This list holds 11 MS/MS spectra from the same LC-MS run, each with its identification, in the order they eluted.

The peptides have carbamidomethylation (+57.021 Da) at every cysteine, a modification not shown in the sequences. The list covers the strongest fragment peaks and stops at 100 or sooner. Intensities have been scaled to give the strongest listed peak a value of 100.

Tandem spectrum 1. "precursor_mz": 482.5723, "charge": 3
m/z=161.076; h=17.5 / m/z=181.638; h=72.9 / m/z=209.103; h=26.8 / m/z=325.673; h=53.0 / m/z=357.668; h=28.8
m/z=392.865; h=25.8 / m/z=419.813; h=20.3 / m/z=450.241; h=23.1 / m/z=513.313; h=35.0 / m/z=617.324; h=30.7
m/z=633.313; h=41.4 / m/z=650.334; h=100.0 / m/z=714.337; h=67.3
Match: AHSISHVPGTHM(ox)R, probability 0.90
Modifications: oxidation on M12 | Share of listed intensity explained: 58% | Backbone bonds with an ion: 3 of 12 | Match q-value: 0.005
Fragment matches: 714.337 (y6), 357.668 (y6^2), 209.103 (b2), 633.313 (b6), 650.334 (y6-CH4SO), 325.673 (y6-CH4SO^2)

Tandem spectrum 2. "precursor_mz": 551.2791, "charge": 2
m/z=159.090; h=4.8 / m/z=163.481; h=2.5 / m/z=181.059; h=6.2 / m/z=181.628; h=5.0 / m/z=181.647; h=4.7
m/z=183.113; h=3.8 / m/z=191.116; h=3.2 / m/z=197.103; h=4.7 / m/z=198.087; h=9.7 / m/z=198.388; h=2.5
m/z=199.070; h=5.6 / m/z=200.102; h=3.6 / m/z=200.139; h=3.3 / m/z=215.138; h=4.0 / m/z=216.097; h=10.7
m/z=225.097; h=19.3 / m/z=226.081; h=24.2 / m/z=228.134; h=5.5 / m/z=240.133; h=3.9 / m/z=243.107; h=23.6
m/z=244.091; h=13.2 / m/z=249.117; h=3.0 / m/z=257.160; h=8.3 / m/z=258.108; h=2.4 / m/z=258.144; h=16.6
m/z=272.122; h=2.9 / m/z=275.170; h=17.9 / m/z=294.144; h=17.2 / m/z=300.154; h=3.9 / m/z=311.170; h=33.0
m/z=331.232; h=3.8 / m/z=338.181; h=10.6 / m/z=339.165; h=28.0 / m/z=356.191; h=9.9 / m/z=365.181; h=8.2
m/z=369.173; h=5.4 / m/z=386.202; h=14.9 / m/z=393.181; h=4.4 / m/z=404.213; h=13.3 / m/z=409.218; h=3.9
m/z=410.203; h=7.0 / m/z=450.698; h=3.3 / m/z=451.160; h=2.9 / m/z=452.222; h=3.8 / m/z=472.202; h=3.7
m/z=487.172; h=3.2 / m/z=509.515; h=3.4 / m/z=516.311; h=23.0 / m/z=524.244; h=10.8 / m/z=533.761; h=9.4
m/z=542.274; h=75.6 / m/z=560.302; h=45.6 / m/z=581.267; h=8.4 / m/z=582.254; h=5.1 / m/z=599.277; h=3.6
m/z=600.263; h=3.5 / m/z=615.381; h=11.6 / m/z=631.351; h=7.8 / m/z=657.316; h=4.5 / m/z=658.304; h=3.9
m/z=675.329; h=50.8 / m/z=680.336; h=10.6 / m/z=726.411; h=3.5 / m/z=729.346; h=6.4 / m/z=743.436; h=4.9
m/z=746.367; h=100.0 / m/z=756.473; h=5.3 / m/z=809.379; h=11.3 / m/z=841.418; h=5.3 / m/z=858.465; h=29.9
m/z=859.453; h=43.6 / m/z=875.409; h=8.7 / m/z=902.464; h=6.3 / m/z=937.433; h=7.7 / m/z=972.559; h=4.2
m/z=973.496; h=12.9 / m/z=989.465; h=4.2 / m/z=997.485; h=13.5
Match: NEDQVGQAIK, probability 0.99
Modifications: none | Share of listed intensity explained: 24% | Backbone bonds with an ion: 5 of 9 | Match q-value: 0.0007
Fragment matches: 331.232 (y3), 516.311 (y5), 615.381 (y6), 743.436 (y7), 858.465 (y8), 244.091 (b2), 487.172 (b4), 726.411 (y7-NH3), 226.081 (b2-H2O), 937.433 (b9-H2O), 216.097 (a2), 542.274 (p-H2O^2), 356.191 (int. VGQA), 472.202 (int. EDQV)

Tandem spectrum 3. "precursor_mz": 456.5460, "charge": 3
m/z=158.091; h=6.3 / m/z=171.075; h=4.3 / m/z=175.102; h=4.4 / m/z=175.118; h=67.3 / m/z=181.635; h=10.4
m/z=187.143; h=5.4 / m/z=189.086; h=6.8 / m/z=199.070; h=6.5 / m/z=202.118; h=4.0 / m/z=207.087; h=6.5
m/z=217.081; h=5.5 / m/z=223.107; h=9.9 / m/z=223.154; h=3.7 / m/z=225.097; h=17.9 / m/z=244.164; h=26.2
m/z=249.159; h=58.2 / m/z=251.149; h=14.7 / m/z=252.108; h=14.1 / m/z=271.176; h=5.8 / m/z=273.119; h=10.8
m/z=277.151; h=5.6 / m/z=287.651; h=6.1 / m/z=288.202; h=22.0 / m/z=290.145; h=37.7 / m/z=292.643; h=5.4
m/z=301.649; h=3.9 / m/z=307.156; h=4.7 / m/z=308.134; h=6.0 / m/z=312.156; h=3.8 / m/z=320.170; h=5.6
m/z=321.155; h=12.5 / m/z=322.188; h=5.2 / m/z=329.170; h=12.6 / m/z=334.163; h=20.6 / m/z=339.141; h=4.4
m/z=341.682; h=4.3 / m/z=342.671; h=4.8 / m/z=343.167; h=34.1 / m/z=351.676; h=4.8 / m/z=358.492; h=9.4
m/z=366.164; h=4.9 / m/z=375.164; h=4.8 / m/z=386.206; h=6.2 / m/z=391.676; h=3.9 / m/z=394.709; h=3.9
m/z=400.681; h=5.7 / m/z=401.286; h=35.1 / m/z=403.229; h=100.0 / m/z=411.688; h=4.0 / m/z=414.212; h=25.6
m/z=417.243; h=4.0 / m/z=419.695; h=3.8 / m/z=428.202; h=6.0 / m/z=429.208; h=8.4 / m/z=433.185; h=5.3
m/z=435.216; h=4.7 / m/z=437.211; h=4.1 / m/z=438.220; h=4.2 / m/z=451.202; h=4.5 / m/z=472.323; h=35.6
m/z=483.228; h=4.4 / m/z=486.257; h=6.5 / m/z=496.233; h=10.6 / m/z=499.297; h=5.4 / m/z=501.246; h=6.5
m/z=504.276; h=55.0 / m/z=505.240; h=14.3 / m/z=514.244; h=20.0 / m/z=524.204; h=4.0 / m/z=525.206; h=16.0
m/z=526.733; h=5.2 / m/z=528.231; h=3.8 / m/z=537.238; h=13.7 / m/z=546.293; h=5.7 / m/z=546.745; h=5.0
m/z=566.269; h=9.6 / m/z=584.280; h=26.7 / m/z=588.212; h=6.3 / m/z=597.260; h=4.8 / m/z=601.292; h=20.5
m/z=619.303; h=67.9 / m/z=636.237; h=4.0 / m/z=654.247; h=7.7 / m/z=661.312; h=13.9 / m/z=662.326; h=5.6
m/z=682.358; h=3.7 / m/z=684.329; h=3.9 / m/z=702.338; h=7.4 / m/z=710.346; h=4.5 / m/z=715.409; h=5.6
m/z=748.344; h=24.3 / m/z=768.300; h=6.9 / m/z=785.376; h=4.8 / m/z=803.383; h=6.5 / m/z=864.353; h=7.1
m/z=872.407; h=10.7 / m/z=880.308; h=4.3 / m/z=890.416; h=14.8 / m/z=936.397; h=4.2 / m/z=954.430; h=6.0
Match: YIHSTM(ox)DTLDR, probability 0.99
Modifications: oxidation on M6 | Share of listed intensity explained: 53% | Backbone bonds with an ion: 9 of 10 | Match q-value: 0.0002
Fragment matches: 175.118 (y1), 290.145 (y2), 403.229 (y3), 202.118 (y3^2), 504.276 (y4), 619.303 (y5), 277.151 (b2), 414.212 (b3), 501.246 (b4), 301.649 (b5^2), 375.164 (b6^2), 864.353 (b7), 597.260 (b10^2), 158.091 (y1-NH3), 273.119 (y2-NH3), 386.206 (y3-NH3), 601.292 (y5-H2O), 702.338 (y6-CH4SO), 803.383 (y7-CH4SO), 890.416 (y8-CH4SO), 936.397 (y8-H2O), 537.238 (y9-H2O^2), 483.228 (b4-H2O), 584.280 (b5-H2O), 292.643 (b5-H2O^2), 366.164 (b6-H2O^2), 249.159 (a2), 435.216 (p-CH4SO^3), 171.075 (int. ST-H2O), 189.086 (int. ST), 199.070 (int. DT-H2O), 207.087 (int. HS-H2O), 217.081 (int. DT), 223.154 (int. IH-CO), 225.097 (int. HS), 251.149 (int. IH)
Another precursor seems to contribute: NHSGEENEALLR (3+, m/z 456.89): 252.108 (b2), 288.202 (y2), 339.141 (b3), 401.286 (y3), 472.323 (y4), 525.206 (b5), 654.247 (b6), 715.409 (y6)

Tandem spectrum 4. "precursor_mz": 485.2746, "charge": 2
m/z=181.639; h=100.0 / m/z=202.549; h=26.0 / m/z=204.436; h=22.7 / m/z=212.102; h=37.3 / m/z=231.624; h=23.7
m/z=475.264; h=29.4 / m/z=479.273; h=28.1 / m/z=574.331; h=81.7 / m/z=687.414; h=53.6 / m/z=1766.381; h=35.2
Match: NPAIVQTAR, probability 0.99
Modifications: none | Share of listed intensity explained: 46% | Backbone bonds with an ion: 4 of 8 | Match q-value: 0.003
Fragment matches: 475.264 (y4), 574.331 (y5), 687.414 (y6), 212.102 (b2)

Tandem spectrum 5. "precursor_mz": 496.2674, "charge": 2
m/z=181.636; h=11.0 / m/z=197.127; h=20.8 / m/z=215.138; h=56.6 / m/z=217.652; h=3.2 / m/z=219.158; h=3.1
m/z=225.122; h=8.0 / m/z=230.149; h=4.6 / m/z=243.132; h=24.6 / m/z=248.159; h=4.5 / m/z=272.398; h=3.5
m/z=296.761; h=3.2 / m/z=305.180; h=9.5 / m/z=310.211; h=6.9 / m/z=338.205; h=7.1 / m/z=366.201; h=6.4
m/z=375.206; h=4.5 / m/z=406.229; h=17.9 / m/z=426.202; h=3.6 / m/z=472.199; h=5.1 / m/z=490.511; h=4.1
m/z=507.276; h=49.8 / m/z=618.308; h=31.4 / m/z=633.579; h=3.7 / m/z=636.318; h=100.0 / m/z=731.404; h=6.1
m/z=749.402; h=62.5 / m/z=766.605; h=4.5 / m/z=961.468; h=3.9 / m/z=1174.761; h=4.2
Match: ELIETTGTK, probability 0.99
Modifications: none | Share of listed intensity explained: 82% | Backbone bonds with an ion: 6 of 8 | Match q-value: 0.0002
Fragment matches: 248.159 (y2), 305.180 (y3), 406.229 (y4), 507.276 (y5), 636.318 (y6), 749.402 (y7), 375.206 (y7^2), 243.132 (b2), 230.149 (y2-H2O), 618.308 (y6-H2O), 366.201 (y7-H2O^2), 225.122 (b2-H2O), 338.205 (b3-H2O), 215.138 (a2)

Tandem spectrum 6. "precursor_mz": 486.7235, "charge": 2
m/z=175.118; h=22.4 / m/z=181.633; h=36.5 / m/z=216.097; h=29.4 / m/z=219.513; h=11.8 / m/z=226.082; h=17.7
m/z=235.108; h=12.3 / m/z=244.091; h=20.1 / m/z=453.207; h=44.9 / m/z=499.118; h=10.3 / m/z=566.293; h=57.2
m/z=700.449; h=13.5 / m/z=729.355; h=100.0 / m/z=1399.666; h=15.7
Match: NEYIYDR, probability 0.98
Modifications: none | Share of listed intensity explained: 74% | Backbone bonds with an ion: 4 of 6 | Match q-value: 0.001
Fragment matches: 175.118 (y1), 453.207 (y3), 566.293 (y4), 729.355 (y5), 244.091 (b2), 226.082 (b2-H2O), 216.097 (a2)

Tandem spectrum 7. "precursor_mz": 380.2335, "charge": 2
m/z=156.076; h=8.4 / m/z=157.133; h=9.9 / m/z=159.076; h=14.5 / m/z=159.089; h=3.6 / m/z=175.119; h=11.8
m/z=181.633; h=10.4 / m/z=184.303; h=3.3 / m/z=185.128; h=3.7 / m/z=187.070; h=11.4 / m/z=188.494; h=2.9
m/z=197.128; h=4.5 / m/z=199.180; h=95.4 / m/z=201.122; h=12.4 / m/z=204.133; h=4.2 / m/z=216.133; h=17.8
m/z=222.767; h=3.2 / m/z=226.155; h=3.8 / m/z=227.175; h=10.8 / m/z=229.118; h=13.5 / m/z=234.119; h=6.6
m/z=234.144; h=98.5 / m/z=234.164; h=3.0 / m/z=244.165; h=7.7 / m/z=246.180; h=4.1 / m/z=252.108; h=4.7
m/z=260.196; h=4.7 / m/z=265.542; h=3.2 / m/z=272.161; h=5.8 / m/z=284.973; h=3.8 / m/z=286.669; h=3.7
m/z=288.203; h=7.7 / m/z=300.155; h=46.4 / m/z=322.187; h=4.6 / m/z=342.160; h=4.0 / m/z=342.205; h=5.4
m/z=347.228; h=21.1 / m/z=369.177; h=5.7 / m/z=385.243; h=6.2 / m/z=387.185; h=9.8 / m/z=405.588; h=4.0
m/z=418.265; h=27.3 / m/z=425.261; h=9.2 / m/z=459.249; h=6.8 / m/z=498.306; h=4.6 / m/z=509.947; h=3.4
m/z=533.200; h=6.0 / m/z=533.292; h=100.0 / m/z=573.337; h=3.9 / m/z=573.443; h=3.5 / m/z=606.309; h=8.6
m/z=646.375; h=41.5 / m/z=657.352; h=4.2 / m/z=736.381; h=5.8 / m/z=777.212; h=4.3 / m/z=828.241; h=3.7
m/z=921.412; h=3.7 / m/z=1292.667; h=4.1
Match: LIDAISK, probability 0.90; ILDAISK, probability 0.05
The I/L forms fit the peaks equally well.
Modifications: none | Share of listed intensity explained: 73% | Backbone bonds with an ion: 5 of 6 | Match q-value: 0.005
Fragment matches (top candidate): 234.144 (y2), 347.228 (y3), 418.265 (y4), 533.292 (y5), 646.375 (y6), 227.175 (b2), 342.205 (b3), 216.133 (y2-H2O), 201.122 (y4-NH3^2), 199.180 (a2), 157.133 (int. AI-CO), 159.076 (int. DA-CO), 185.128 (int. AI), 187.070 (int. DA), 229.118 (int. ID), 272.161 (int. AIS), 300.155 (int. IDA), 387.185 (int. DAIS)

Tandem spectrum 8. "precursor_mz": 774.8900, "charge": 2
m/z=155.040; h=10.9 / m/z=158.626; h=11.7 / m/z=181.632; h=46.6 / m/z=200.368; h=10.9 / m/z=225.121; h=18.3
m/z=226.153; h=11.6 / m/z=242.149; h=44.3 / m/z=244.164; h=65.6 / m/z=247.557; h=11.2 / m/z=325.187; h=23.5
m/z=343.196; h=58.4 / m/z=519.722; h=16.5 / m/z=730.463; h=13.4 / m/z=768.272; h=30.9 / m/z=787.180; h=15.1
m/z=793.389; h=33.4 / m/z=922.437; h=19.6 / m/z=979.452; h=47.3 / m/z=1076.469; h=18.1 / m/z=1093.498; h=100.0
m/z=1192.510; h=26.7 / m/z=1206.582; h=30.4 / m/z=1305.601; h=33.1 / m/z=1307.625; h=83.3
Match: LQTINGEYNGNVAR, probability 0.90
Modifications: none | Share of listed intensity explained: 61% | Backbone bonds with an ion: 6 of 13 | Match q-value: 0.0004
Fragment matches: 793.389 (y7), 922.437 (y8), 979.452 (y9), 1093.498 (y10), 1206.582 (y11), 1307.625 (y12), 242.149 (b2), 343.196 (b3), 1076.469 (y10-NH3), 225.121 (b2-NH3), 325.187 (b3-H2O)

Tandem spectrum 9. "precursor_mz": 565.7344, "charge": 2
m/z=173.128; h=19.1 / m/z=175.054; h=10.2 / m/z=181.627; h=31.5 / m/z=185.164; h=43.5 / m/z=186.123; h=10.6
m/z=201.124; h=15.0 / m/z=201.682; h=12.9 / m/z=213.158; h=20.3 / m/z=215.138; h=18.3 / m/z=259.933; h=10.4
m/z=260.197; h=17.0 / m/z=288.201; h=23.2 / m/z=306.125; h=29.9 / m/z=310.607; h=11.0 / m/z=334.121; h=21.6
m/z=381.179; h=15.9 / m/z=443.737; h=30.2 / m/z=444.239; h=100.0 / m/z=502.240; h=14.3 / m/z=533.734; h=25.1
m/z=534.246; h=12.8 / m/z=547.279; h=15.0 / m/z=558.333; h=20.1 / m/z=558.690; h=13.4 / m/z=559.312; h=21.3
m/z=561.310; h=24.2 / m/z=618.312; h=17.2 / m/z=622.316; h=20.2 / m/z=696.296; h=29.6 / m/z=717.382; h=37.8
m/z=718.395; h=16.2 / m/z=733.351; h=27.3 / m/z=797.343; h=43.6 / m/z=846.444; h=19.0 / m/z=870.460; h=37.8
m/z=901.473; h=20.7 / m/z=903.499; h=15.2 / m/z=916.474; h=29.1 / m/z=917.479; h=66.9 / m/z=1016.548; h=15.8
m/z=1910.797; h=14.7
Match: M(ox)WTWESM(ox)K, probability 0.90
Modifications: oxidation on M1 and oxidation on M7 | Share of listed intensity explained: 19% | Backbone bonds with an ion: 3 of 7 | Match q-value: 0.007
Fragment matches: 381.179 (y3), 696.296 (y5), 797.343 (y6), 334.121 (b2), 733.351 (y6-CH4SO), 306.125 (a2), 533.734 (p-CH4SO^2)

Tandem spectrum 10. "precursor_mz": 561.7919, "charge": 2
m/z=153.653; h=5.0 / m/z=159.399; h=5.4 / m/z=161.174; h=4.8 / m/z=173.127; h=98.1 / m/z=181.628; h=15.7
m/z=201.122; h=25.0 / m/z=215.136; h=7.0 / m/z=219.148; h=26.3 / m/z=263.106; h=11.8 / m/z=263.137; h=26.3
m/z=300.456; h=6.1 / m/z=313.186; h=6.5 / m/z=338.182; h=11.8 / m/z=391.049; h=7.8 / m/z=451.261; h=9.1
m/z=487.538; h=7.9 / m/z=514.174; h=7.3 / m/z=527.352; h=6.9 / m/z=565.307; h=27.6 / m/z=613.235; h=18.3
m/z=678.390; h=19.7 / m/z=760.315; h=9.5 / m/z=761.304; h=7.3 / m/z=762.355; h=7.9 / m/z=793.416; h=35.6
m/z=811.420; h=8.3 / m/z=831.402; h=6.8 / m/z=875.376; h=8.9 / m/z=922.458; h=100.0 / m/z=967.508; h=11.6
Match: SLEDLNLYR, probability 0.99
Modifications: none | Share of listed intensity explained: 59% | Backbone bonds with an ion: 6 of 8 | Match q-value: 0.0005
Fragment matches: 338.182 (y2), 451.261 (y3), 565.307 (y4), 678.390 (y5), 793.416 (y6), 922.458 (y7), 201.122 (b2), 173.127 (a2)

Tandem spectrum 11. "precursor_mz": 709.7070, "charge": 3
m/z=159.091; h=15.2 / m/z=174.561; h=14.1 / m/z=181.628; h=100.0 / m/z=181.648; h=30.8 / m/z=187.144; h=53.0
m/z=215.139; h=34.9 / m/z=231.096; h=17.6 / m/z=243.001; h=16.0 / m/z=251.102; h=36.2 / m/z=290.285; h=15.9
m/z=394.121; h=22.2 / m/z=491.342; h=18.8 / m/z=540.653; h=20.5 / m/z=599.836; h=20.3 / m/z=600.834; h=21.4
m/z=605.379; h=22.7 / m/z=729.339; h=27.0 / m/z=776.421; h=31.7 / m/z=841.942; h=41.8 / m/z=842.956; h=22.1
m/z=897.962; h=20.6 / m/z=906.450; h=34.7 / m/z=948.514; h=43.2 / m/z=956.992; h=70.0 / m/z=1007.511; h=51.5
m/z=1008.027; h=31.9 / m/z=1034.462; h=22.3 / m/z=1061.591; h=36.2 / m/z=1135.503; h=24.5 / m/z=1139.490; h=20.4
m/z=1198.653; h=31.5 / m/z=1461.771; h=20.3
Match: LTTEDQIQHLEDVAVFLR, probability 0.90
Modifications: none | Share of listed intensity explained: 45% | Backbone bonds with an ion: 7 of 17 | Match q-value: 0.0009
Fragment matches: 605.379 (y5), 948.514 (y8), 1061.591 (y9), 1198.653 (y10), 599.836 (y10^2), 841.942 (y14^2), 956.992 (y16^2), 1007.511 (y17^2), 215.139 (b2), 897.962 (y15-NH3^2), 187.144 (a2), 231.096 (int. TE)

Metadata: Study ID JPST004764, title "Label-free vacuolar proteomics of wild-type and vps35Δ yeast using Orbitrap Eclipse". The sample originates from Saccharomyces cerevisiae. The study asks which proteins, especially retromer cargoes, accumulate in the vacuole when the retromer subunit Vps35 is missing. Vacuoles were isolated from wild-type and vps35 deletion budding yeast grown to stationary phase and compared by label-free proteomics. Vacuole isolation from stationary-phase cells; digestion with the Preomics iST kit; label-free DDA on an Orbitrap Eclipse with FAIMS (-45/-65 V); Proteome Discoverer search against UniProt yeast, 1% FDR. Sample conditions: strain: BY4741; material: isolated vacuoles; genotype: wild type; time: stationary phase. Digestion enzyme: trypsin. Recorded with HCD fragmentation (instrument: Orbitrap Eclipse).